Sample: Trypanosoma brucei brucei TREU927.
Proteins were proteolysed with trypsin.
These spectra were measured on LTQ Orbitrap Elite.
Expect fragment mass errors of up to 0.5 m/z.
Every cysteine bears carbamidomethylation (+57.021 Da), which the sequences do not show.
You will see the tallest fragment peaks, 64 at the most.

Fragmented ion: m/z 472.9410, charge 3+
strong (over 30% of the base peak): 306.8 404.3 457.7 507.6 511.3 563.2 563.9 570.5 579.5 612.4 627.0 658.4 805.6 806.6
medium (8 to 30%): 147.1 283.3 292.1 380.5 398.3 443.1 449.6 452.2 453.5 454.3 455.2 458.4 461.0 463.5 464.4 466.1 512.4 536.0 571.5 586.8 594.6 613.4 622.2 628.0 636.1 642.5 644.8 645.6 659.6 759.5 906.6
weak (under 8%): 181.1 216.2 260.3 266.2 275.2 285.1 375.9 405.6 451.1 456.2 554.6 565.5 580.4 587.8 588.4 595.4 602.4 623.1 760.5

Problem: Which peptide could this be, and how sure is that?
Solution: RQLLFFHAGSLK
Confidence: 99%

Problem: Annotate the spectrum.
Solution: 147.1 -> y1, 260.3 -> y2, 404.3 -> y4, 612.4 -> y6, 306.8 -> y6 2+, 759.5 -> y7, 380.5 -> y7 2+, 906.6 -> y8, 285.1 -> b2, 398.3 -> b3, 511.3 -> b4, 658.4 -> b5, 805.6 -> b6, 507.6 -> b8 2+, 536.0 -> b9 2+, 579.5 -> b10 2+, 636.1 -> b11 2+, 570.5 -> b10-H2O 2+, 627.0 -> b11-H2O 2+, 512.4 -> b4 13C, 613.4 -> y6 13C, 659.6 -> b5 13C, 760.5 -> y7 13C, 806.6 -> b6 13C

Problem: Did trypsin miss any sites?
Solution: Cleavage did not occur after R1; the total is 1.

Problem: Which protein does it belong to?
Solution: Uncharacterized protein (Tb07.13M20.300, Q57YB5), residues 472 to 483.